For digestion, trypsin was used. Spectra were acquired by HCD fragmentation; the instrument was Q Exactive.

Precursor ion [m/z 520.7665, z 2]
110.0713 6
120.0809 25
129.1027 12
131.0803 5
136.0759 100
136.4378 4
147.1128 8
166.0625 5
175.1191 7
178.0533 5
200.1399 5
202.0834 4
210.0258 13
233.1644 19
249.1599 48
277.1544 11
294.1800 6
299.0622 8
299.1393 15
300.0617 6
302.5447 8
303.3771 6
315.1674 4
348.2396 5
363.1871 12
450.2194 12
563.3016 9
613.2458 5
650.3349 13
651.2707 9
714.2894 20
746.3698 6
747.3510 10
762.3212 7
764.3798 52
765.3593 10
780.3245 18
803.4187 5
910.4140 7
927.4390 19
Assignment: LYNSLSSEK (0.99)
Elemental formula: C45H73N11O17
Monoisotopic mass: 1039.5186 Da
Peaks accounted for: y1-H2O 129.1027 | immonium Y 136.0759 | y1 147.1128 | internal-NS 202.0834 | a2 249.1599 | b2 277.1544 | internal-NSL 315.1674 | y3 363.1871 | y4 450.2194 | y5 563.3016 | y6 650.3349 | y7-H2O 746.3698 | y7-NH3 747.3510 | y7 764.3798 | y8-NH3 910.4140 | y8 927.4390